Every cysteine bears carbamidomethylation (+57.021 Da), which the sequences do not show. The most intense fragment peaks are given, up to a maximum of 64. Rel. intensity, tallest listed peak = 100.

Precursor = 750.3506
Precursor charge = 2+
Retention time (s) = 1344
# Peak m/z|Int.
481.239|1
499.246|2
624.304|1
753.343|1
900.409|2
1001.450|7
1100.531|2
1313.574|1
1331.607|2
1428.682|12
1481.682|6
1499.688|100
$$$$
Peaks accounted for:
ion	m/z
y5	624.304
y6	753.343
y7	900.409
y8	1001.450
y9	1100.531
y12	1331.607
y13	1428.682
b6	499.246
b6-H2O	481.239
Putative peptide: APSGSVTFENESFK
Estimated probability: 0.99
Close rivals: nothing close
Modifications: none
Explained intensity: 22%
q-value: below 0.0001
Source protein: Tricalbin (PDIGIT_LOCUS7504, A0A9W4XJP3)
Precursor neutral mass: 1498.687 Da
Order not shown by the fragments: S3-S5, N10-K14

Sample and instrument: This sample is of Periconia digitata origin. Conditions of this sample: strain: Y3 (CNCM I-4278); material: mycelium. Proteins were subjected to digestion with trypsin. For these measurements the instrument was timsTOF Pro.